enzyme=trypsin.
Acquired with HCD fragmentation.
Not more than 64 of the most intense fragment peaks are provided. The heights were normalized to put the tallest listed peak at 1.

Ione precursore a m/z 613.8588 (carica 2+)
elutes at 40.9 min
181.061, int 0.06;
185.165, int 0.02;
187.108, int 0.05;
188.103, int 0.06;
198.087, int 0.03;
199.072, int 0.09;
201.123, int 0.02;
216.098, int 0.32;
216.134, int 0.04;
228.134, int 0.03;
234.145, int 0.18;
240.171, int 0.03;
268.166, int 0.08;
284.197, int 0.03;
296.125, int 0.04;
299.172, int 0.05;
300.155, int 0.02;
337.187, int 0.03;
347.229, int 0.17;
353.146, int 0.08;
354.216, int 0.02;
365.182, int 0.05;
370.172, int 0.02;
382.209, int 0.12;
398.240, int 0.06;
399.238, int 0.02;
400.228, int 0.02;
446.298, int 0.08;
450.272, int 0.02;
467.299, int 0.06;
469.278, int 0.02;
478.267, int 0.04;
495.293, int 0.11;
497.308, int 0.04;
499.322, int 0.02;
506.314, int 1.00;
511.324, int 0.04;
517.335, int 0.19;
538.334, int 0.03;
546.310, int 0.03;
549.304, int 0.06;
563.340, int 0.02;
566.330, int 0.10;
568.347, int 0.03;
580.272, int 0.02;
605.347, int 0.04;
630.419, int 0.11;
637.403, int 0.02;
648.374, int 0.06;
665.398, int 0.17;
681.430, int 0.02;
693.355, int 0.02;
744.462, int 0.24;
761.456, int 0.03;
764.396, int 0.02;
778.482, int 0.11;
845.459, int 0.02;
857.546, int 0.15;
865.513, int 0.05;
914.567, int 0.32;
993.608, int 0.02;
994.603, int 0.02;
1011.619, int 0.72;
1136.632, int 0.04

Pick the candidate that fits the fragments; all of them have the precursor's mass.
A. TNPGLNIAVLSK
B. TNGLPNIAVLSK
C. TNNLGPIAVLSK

Option: A; peptide: TNPGLNIAVLSK. In terms of matched b and y ions, the counts are 13 for A, 10 for B and 9 for C.

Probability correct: 99%
Annotation: 188.103 a2+, 198.087 b2-H2O+, 199.072 b2-NH3+, 201.123 LS internal, 216.098 b2+, 216.134 y2-H2O+, 228.134 LN internal, 234.145 y2+, 268.166 PGL internal, 284.197 IAV internal, 296.125 b3-NH3+, 299.172 NIA internal, 347.229 y3+, 353.146 b4-NH3+, 370.172 b4+, 382.209 NPGL internal, 398.240 GLNI internal, 446.298 y4+, 495.293 PGLNI internal, 497.308 y10-H2O++, 499.322 y5-H2O+, 506.314 y10++, 517.335 y5+, 563.340 y11++, 566.330 PGLNIA internal, 580.272 b6-NH3+, 605.347 parent-NH3++, 630.419 y6+, 693.355 b7-NH3+, 744.462 y7+, 764.396 b8-NH3+, 857.546 y8+, 914.567 y9+, 993.608 y10-H2O+, 994.603 y10-NH3+, 1011.619 y10+